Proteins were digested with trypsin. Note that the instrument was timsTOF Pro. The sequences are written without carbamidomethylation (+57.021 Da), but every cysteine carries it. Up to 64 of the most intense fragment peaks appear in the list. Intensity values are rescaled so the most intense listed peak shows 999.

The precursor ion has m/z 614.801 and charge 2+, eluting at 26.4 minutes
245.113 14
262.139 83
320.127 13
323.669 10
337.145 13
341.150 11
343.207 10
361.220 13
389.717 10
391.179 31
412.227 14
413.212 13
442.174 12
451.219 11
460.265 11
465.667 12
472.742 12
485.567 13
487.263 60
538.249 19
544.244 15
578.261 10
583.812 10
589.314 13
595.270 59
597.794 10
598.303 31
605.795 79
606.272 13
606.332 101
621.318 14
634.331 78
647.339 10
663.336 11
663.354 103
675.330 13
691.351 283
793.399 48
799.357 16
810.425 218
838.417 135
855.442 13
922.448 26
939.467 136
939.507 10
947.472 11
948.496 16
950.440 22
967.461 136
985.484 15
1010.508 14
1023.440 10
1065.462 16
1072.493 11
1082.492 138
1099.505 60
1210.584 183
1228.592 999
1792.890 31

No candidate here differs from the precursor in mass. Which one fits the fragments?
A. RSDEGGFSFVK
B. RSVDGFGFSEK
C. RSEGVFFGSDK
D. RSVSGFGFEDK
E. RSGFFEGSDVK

D, that is, RSVSGFGFEDK. Totals of matched b and y ions: 2 for A, 3 for B, 4 for C, 13 for D and 3 for E.

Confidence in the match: firm, 99%
Ions assigned: 262.139: y2; 391.179: y3; 538.249: y4; 595.270: y5; 799.357: y7; 1072.493: y10; 343.207: b3; 487.263: b5; 634.331: b6; 691.351: b7; 838.417: b8; 967.461: b9; 1082.492: b10; 245.113: y2-NH3; 412.227: b4-H2O; 413.212: b4-NH3; 950.440: b9-NH3; 1065.462: b10-NH3; 606.332: a6; 663.354: a7; 810.425: a8; 939.467: a9; 605.795: parent-H2O 2+; 1228.592: parent